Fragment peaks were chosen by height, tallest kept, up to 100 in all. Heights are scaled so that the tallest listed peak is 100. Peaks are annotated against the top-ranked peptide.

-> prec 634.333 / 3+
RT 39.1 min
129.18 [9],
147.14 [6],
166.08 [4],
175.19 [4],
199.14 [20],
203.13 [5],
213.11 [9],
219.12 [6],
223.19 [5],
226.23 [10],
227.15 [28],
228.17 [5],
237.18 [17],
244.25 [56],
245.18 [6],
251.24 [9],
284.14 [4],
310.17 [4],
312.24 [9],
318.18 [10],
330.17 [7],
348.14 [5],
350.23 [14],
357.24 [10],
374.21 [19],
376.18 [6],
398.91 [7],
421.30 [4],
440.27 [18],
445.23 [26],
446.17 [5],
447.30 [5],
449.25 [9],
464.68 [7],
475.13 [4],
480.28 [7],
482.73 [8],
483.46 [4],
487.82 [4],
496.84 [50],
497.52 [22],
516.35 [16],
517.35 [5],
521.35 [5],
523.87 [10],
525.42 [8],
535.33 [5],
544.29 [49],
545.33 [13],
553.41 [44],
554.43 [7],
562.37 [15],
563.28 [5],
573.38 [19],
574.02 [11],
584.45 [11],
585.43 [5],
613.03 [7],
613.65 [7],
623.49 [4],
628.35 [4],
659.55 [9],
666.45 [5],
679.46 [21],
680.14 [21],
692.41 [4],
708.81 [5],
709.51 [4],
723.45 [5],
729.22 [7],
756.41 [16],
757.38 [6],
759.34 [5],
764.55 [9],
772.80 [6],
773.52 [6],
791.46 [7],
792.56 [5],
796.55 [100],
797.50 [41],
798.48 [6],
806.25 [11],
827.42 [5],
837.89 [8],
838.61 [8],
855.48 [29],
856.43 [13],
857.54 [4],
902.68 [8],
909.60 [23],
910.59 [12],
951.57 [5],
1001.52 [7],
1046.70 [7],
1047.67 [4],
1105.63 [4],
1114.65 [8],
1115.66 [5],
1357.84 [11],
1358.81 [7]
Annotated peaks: 796.55 y7 | 244.25 y2 | 496.84 b9++ | 544.29 b5 | 553.41 b10++ | 797.50 y7 isotope | 855.48 b8 | 227.15 b2 | 445.23 b4 | 909.60 y8 | 679.46 y12++ | 199.14 a2 | 374.21 b3 | 573.38 y10++ | 756.41 b7 | 516.35 a5 | 856.43 b8 isotope | 545.33 b5 isotope | 910.59 y8 isotope | 584.45 y5 | 1357.84 y12 | 523.87 y9++ | 226.23 y2-H2O | 357.24 y3 | 659.55 b12++ | 129.18 y1-H2O | 902.68 y16++ | 1358.81 y12 isotope | 1046.70 y9 | 147.14 y1 | 757.38 b7 isotope | 446.17 b4 isotope | 708.81 b13++ | 585.43 y5 isotope | 1105.63 b10 | 1047.67 y9 isotope
Proposed peptides:
#1 PEM(ox)AVPDVHLPDVQLPK [98%]
Mods: oxidation on M3
Molecular formula: C85H137N21O26S
Calculated monoisotopic mass: 1899.9764 Da
Explained intensity: 61%
Protein: Periaxin (Prx, O55103)
Neutral mass: 1899.977 Da
Termini: one end was not made by the enzyme
Residues whose order the peaks leave open: P6-D7, P11-D12

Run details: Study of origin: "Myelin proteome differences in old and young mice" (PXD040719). The sample was taken from Mus musculus. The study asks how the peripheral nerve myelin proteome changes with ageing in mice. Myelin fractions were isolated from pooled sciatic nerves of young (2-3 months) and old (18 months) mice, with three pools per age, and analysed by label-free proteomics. Myelin isolated by sucrose gradient ultracentrifugation; SDS/DTT lysis, iodoacetamide alkylation, acetone precipitation, LysC/trypsin digestion, HLB desalting; nanoAcquity C18 nanoLC with Orbitrap Fusion Lumos, label-free DDA, MaxQuant iBAQ. Sample details: strain: C57BL/6J; material: sciatic nerve myelin fraction (pooled nerves); extract: myelin isolated by sucrose gradient ultracentrifugation. Digestion: trypsin. Peptides were fragmented with HCD and the spectra were recorded on Orbitrap Fusion Lumos. Expect fragment mass errors of up to 0.5 m/z.